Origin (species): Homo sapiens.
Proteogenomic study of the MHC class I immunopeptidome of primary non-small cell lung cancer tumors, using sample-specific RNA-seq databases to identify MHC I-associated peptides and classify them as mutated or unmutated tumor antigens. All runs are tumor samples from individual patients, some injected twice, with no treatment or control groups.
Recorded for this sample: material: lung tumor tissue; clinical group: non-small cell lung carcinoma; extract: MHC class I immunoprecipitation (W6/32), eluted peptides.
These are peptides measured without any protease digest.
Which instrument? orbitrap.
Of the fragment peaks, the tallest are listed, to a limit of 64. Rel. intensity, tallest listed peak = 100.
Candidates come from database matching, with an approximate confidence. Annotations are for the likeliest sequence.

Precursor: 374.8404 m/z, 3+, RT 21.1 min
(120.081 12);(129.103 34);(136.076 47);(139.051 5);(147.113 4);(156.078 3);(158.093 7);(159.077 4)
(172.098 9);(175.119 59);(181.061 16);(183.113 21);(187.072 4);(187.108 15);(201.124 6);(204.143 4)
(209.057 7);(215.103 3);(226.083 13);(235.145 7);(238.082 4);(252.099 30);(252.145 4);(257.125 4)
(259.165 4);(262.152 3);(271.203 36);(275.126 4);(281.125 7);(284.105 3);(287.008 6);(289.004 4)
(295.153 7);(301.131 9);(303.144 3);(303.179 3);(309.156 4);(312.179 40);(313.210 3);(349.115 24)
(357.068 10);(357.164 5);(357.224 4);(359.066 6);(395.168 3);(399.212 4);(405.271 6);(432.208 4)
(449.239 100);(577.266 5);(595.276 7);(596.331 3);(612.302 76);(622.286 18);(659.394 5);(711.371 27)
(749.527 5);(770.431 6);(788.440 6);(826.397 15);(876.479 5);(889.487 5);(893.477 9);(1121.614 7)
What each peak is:
mz,ion
175.119,y1
312.179,y2
449.239,y3
612.302,y4
711.371,y5
826.397,y6
226.083,b2
158.093,y1-NH3
295.153,y2-NH3
432.208,y3-NH3
595.276,y4-NH3
209.057,b2-NH3
159.077,int AD-CO
187.072,int AD
187.108,int DV-CO
215.103,int DV
275.126,int HH
301.131,int YH
136.076,imm(Y)
Proposed peptide: [Gln->pyro-Glu]-QNADVYHHR
ID confidence: 99%
Competing matches: none in contention
Mods: cyclisation to pyroglutamate on the N-terminus
Theoretical neutral mass: 1121.5003 Da
Precursor mass error: -0.8 ppm
Share of listed intensity explained: 54%
Bond coverage: 7 of 8
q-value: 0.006
Source protein: Mitochondrial import receptor subunit TOM70 (TOMM70, O94826)
Stretches of unproven order: Q1-N2